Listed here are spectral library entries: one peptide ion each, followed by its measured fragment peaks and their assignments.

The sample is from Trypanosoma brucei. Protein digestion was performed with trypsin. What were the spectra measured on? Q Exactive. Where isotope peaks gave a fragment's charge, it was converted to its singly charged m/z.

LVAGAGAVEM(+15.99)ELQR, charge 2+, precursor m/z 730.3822
m/z: 1247.60, I: 58, annotation: y12
m/z: 1183.60, I: 40, annotation: y12-CH4SO
m/z: 1176.57, I: 32, annotation: y11
m/z: 1136.58, I: 12
m/z: 1119.53, I: 11, annotation: y10
m/z: 1112.56, I: 19, annotation: y11-CH4SO
m/z: 1055.53, I: 5
m/z: 1048.51, I: 68, annotation: y9
m/z: 1039.52, I: 30
m/z: 991.48, I: 17, annotation: y8
m/z: 984.51, I: 55, annotation: y9-CH4SO
m/z: 962.49, I: 23
m/z: 942.47, I: 26
m/z: 927.48, I: 11, annotation: y8-CH4SO
m/z: 920.45, I: 55, annotation: y7
m/z: 856.45, I: 31, annotation: y7-CH4SO
m/z: 833.45, I: 6
m/z: 821.38, I: 63, annotation: y6
m/z: 757.38, I: 21, annotation: y6-CH4SO
m/z: 734.36, I: 12
m/z: 692.34, I: 25, annotation: y5
m/z: 686.39, I: 13
m/z: 685.40, I: 13
m/z: 659.34, I: 6
m/z: 628.34, I: 12, annotation: y5-CH4SO
m/z: 560.28, I: 19, annotation: y10++
m/z: 545.30, I: 9, annotation: y4
m/z: 427.23, I: 11
m/z: 416.26, I: 5, annotation: y3
m/z: 384.26, I: 12
m/z: 382.21, I: 7
m/z: 380.16, I: 21
m/z: 341.22, I: 6, annotation: b4
m/z: 328.16, I: 17
m/z: 313.19, I: 13
m/z: 303.18, I: 14, annotation: y2
m/z: 299.17, I: 19, annotation: int VAGA
m/z: 284.19, I: 10, annotation: b3
m/z: 279.10, I: 5
m/z: 257.12, I: 13, annotation: int AGAG
m/z: 242.15, I: 5, annotation: int LQ
m/z: 239.18, I: 5
m/z: 228.13, I: 10, annotation: int VAG
m/z: 219.15, I: 16
m/z: 213.16, I: 65, annotation: b2
m/z: 200.10, I: 14, annotation: int AGA
m/z: 186.09, I: 5, annotation: int GAG
m/z: 185.17, I: 100, annotation: a2
m/z: 175.12, I: 37, annotation: y1
m/z: 171.11, I: 10, annotation: int VA
m/z: 169.10, I: 5
m/z: 159.09, I: 7
m/z: 155.08, I: 21
m/z: 147.11, I: 12
m/z: 136.08, I: 35
m/z: 130.09, I: 5
m/z: 130.07, I: 5
m/z: 129.10, I: 24
m/z: 129.07, I: 10, annotation: int AG
m/z: 127.09, I: 15
m/z: 126.06, I: 5
m/z: 120.08, I: 25
m/z: 110.07, I: 10
m/z: 101.07, I: 5, annotation: imm(Q)
Assignment confidence: 99%

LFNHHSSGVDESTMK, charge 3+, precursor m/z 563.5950
m/z: 1575.68, I: 14, annotation: y14
m/z: 1428.61, I: 10, annotation: y13
m/z: 1249.69, I: 19
m/z: 1177.52, I: 17, annotation: y11
m/z: 1159.51, I: 8, annotation: y11-H2O
m/z: 1125.66, I: 100
m/z: 1096.52, I: 9
m/z: 1060.59, I: 18
m/z: 1040.45, I: 21, annotation: y10
m/z: 953.43, I: 8, annotation: y9
m/z: 886.54, I: 25
m/z: 880.45, I: 18
m/z: 880.41, I: 8, annotation: b8
m/z: 866.39, I: 17, annotation: y8
m/z: 842.35, I: 8
m/z: 810.40, I: 23
m/z: 794.46, I: 13
m/z: 793.40, I: 9
m/z: 715.84, I: 11
m/z: 710.30, I: 31, annotation: y6
m/z: 708.29, I: 9
m/z: 696.36, I: 10
m/z: 687.41, I: 8
m/z: 681.38, I: 25
m/z: 582.31, I: 24
m/z: 574.34, I: 14
m/z: 554.81, I: 9
m/z: 548.26, I: 11
m/z: 547.75, I: 9, annotation: b10++
m/z: 532.31, I: 10
m/z: 484.30, I: 12
m/z: 483.24, I: 10
m/z: 466.23, I: 19, annotation: y4
m/z: 459.26, I: 14
m/z: 411.22, I: 12
m/z: 399.18, I: 12
m/z: 370.22, I: 35
m/z: 332.68, I: 8
m/z: 332.11, I: 8, annotation: int DES
m/z: 278.15, I: 14, annotation: y2
m/z: 252.11, I: 13
m/z: 245.08, I: 9
m/z: 242.65, I: 10
m/z: 234.14, I: 8
m/z: 233.17, I: 32, annotation: a2
m/z: 226.12, I: 12
m/z: 217.08, I: 8
m/z: 201.09, I: 8
m/z: 187.07, I: 13
m/z: 175.12, I: 28
m/z: 173.09, I: 18
m/z: 159.08, I: 13
m/z: 147.11, I: 56, annotation: y1
m/z: 145.10, I: 10
m/z: 141.07, I: 10
m/z: 136.08, I: 20
m/z: 130.09, I: 26, annotation: y1-NH3
m/z: 129.10, I: 72, annotation: y1-H2O
m/z: 129.07, I: 10
m/z: 120.08, I: 50, annotation: imm(F)
m/z: 110.07, I: 44, annotation: imm(H)
m/z: 104.05, I: 9, annotation: imm(M)
m/z: 102.06, I: 22, annotation: imm(E)
m/z: 101.07, I: 18
Assignment confidence: 99%